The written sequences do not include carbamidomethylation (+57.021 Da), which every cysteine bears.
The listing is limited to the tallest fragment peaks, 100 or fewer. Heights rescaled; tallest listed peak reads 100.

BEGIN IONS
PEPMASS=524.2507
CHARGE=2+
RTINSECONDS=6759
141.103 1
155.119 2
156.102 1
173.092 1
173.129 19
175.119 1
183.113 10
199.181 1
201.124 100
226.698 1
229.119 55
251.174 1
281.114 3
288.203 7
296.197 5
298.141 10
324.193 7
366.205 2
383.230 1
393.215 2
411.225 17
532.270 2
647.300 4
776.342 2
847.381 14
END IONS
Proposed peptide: SIAEDEDLR [firm]
Modifications: none
Molecular formula: C42H70N12O19
Mass error: -1.1 ppm
Matched intensity: 79%
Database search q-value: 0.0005
Precursor neutral mass: 1046.487 Da
Specificity: one end was not made by the enzyme
Order not fixed by the main ion series: S1-I2, E6-D7
What each peak is:
175.119 → y1 +R
288.203 → y2 +L
532.270 → y4 +ED
647.300 → y5 +D
776.342 → y6 +E
847.381 → y7 +A
201.124 → b2 +SI
183.113 → b2-18
173.129 → a2
229.119 → internal-DL

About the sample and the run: Sample source (organism): Homo sapiens. The sample: strain: HEK293T; material: nuclear extract; extract: pull-down with biotinylated G4-containing core promoter DNA; treatment: vehicle (DMSO). The digestion used trypsin. For these measurements the instrument was Orbitrap Exploris 480 and fragmentation was done by HCD.